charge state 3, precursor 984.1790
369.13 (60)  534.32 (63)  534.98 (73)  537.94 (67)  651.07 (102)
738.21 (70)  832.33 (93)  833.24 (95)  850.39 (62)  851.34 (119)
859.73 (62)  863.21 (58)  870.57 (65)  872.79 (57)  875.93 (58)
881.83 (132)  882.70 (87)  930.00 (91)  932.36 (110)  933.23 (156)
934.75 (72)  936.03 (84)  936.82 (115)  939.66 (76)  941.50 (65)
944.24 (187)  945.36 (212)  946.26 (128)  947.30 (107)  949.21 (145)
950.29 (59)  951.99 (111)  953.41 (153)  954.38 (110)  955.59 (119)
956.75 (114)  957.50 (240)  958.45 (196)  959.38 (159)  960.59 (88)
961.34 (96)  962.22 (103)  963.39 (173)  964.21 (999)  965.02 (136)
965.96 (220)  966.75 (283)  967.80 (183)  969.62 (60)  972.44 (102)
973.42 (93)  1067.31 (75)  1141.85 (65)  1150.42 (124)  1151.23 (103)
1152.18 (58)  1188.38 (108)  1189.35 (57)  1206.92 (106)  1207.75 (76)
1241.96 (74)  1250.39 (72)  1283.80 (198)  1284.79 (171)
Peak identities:
  881.83 y16++
  972.44 y18-H2O++ or b9-NH3+
  651.07 y5+
  833.24 y15++
  850.39 b16++
Match: HLANILTLLAQPVEGEGDESLVLSM[Oxidation]ER
Est. probability: 90%
Modifications: oxidation on M25
Formula: C127H212N34O44S
Monoisotopic mass: 2949.5117 Da
Precursor error: +1.2 ppm
Bond coverage: 4 of 26
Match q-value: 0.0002
Neutral mass: 2949.515 Da

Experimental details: Digest: trypsin. Fragmentation by CID. Fragment tolerance: 0.5 m/z.